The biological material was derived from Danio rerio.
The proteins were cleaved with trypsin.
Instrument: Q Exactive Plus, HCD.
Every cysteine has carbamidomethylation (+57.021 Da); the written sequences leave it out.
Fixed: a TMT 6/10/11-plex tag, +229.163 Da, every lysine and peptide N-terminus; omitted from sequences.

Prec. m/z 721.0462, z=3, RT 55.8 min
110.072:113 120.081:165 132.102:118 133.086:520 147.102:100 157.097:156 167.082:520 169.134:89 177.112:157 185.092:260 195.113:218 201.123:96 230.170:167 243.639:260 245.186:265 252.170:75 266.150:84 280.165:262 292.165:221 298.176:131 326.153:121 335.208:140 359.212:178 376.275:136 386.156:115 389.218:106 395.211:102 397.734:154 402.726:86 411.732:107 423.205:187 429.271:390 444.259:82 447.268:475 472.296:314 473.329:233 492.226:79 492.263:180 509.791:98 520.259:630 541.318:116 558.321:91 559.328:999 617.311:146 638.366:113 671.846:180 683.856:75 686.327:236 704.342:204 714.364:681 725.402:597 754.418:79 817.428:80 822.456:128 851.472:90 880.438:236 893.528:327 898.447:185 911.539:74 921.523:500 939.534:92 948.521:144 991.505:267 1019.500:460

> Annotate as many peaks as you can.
{"y1": 132.102, "intact tag": 230.170, "y2": 245.186, "int. LSP-H2O": 280.165, "int. PPP": 292.165, "int. LSP": 298.176, "int. PPM": 326.153, "b1": 359.212, "int. PPPP": 389.218, "int. PPPM": 423.205, "y4": 429.271, "b2": 472.296, "int. PPPPM": 520.259, "b3-H2O": 541.318, "b3": 559.328, "int. PPPPPM": 617.311, "b4-H2O": 638.366, "b5-H3PO4": 725.402, "y7": 754.418, "b6-H3PO4": 822.456, "y8": 851.472, "b7-H3PO4": 921.523, "y9": 948.521, "a7": 991.505, "b7": 1019.500}

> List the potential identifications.
1. ELSPS[Phospho]PVPPPPPPMPSLL - 99%

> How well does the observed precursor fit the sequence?
The m/z should be 721.0454 in theory, so the error is +1.1 ppm.

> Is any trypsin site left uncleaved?
Count: 0.